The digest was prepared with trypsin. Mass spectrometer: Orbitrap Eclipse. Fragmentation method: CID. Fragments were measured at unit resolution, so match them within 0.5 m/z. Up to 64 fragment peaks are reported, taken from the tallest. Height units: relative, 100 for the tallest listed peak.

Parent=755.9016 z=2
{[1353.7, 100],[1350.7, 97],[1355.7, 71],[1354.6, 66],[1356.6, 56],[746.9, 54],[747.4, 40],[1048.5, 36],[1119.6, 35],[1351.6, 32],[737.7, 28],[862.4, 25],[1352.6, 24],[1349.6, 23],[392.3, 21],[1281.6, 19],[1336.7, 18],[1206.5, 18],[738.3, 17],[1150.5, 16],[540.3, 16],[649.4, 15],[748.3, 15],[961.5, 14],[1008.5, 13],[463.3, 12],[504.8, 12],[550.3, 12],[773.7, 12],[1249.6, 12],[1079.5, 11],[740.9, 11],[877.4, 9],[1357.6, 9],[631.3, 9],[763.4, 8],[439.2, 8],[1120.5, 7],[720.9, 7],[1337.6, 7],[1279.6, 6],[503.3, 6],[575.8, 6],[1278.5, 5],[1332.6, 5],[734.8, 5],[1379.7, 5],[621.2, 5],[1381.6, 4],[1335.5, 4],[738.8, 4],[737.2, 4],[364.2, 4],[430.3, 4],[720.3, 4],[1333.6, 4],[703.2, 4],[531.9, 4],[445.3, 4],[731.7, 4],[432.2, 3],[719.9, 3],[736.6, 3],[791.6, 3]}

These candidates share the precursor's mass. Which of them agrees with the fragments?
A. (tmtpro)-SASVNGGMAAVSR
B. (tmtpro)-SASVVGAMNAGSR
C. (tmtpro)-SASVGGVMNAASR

A
Counting the matched b and y ions gives 18 for A, 12 for B and 12 for C.

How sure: very high, 99%
Peaks accounted for:
- 364.2: a1
- 392.3: b1
- 432.2: y4
- 445.3: b2-H2O
- 463.3: b2
- 503.3: y5
- 550.3: b3
- 631.3: b4-H2O
- 649.4: b4
- 746.9: precursor-H2O(2+)
- 748.3: y8
- 763.4: b5
- 862.4: y9
- 877.4: b7
- 961.5: y10
- 1008.5: b8
- 1048.5: y11
- 1079.5: b9
- 1119.6: y12
- 1120.5: y12 M+1
- 1150.5: b10
- 1249.6: b11
- 1336.7: b12
- 1337.6: b12 M+1